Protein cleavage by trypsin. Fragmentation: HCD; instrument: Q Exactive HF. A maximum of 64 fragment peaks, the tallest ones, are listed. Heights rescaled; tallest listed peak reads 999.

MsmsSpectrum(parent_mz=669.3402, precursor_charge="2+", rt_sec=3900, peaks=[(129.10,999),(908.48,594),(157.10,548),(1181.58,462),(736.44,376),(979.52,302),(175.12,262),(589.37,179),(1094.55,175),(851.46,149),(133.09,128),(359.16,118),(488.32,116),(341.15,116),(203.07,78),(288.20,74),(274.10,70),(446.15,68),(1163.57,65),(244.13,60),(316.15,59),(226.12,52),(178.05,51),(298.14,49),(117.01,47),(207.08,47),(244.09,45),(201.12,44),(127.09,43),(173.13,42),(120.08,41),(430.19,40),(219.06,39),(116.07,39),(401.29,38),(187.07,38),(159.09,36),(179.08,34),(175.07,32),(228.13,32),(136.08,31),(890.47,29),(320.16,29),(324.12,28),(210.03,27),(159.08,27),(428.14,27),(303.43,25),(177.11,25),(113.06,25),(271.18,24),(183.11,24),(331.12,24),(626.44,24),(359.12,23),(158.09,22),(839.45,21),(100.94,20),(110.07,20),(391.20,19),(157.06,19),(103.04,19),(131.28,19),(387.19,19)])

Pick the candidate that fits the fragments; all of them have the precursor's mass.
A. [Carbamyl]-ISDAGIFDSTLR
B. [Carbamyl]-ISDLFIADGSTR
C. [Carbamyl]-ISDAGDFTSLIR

[Carbamyl]-ISDAGDFTSLIR, option C.

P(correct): 85%
Assignments: 129.10: a1, 908.48: y8, 157.10: b1, 1181.58: y11, 736.44: y6, 979.52: y9, 175.12: y1, 589.37: y5, 1094.55: y10, 851.46: y7, 359.16: b3, 488.32: y4, 341.15: b3-H2O, 203.07: internal SD, 288.20: y2, 274.10: internal SDA, 1163.57: b11, 244.13: b2, 226.12: b2-H2O, 244.09: internal DAG, 201.12: internal SL, 173.13: internal SL-CO, 120.08: immonium F, 430.19: b4, 401.29: y3, 187.07: internal DA, 175.07: internal SD-CO, 890.47: y8-H2O, 159.08: internal DA-CO, 271.18: y2-NH3, 183.11: internal SL-H2O, 331.12: internal SDAG, 359.12: internal DAGD, 158.09: y1-NH3